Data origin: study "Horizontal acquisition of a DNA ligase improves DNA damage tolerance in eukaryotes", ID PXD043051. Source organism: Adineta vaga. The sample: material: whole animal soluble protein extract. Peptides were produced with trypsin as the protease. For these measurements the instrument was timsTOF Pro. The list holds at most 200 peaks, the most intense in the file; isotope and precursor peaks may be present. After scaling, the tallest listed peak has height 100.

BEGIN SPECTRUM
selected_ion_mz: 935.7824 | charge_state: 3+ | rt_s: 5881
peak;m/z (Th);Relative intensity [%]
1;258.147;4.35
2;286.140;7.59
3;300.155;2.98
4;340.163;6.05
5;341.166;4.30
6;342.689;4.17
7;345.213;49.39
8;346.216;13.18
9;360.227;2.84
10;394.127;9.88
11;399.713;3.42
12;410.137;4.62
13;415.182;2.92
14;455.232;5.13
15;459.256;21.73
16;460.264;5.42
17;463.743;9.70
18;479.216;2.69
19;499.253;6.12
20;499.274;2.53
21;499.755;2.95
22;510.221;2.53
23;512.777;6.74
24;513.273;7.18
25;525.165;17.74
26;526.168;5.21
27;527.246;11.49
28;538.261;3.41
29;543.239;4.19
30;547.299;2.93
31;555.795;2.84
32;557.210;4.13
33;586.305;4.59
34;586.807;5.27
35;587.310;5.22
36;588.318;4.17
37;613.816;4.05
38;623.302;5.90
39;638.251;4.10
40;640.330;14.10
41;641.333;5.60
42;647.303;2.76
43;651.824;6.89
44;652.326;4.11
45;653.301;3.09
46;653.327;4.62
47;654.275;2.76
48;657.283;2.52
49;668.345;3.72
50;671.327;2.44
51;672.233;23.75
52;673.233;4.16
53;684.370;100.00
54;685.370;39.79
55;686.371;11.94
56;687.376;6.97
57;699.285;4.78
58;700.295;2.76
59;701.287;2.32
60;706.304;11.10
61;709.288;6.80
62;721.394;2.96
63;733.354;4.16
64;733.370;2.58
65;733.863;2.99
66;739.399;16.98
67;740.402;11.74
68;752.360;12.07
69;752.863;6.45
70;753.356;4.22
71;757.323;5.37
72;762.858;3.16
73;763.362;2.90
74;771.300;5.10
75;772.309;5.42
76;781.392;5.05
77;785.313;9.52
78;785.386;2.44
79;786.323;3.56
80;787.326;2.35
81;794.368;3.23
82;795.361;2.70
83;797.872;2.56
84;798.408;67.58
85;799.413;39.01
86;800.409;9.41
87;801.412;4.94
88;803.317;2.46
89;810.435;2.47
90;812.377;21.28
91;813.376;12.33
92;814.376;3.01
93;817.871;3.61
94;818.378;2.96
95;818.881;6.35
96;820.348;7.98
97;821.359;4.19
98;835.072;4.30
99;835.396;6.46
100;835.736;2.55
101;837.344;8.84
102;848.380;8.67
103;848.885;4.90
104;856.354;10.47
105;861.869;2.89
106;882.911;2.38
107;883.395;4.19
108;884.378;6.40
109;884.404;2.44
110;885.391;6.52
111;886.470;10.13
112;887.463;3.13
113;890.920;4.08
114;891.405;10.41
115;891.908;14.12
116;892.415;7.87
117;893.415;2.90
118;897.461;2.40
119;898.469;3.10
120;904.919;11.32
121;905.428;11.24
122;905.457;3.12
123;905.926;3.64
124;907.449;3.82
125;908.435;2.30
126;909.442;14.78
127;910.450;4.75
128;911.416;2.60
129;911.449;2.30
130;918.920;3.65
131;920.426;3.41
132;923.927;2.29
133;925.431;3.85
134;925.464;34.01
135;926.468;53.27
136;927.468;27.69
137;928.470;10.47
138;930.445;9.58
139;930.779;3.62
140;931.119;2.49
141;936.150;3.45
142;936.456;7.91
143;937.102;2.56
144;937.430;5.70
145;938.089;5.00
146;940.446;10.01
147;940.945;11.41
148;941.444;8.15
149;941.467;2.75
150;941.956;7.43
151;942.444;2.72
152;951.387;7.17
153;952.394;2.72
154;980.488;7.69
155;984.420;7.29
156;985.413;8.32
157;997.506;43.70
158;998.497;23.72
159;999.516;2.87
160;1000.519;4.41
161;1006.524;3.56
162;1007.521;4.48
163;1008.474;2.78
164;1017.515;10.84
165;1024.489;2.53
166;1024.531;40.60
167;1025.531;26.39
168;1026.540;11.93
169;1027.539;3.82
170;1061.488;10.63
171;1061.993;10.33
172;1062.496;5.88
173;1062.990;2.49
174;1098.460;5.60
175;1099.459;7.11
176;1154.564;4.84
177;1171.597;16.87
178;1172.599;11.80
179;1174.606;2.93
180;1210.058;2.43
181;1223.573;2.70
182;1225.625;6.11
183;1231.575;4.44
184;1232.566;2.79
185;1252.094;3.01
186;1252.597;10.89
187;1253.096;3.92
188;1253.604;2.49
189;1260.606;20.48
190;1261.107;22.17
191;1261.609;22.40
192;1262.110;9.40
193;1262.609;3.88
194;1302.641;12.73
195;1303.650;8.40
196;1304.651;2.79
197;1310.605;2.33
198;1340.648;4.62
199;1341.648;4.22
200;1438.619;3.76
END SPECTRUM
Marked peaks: y8 (1024.531); y12(2+) (752.360); y17(2+) (1061.488); b6 (684.370); b6(2+) (342.689); b7 +N (798.408); b7(2+) (399.713); b10 +EMI (1171.597); b10(2+) (586.305); b11 +M (1302.641); b11(2+) (651.824); y8-H2O (1006.524); b7-NH3 (781.392); b8-H2O (909.442); b8-H2O(2+) (455.232); b10-NH3 (1154.564); b15-NH3(2+) (882.911); b10(2+) M+1 (586.807); b10(2+) M+2 (587.310); b11(2+) M+1 (652.326); b6 M+1 (685.370); b6 M+2 (686.371); b6 M+3 (687.376); y12(2+) M+1 (752.863); b7 M+1 (799.413); b7 M+2 (800.409); b7 M+3 (801.412); b8-H2O M+1 (910.450); b8-H2O M+2 (911.449); y8-H2O M+1 (1007.521); y8 M+1 (1025.531); y8 M+2 (1026.540); y8 M+3 (1027.539); y17(2+) M+1 (1061.993); y17(2+) M+2 (1062.496); y17(2+) M+3 (1062.990); b10 M+1 (1172.599); b11 M+1 (1303.650); b11 M+2 (1304.651)
Assignment: ALRTQNNEMIMKM(ox)GFFLHDLHDK
ID confidence: very weak
Other contenders: DIPLVEQQTFYC(cam)TLFNLM(ox)GTQIGT [very weak]
Different peptides fit this precursor.
Precursor neutral mass: 2804.325 Da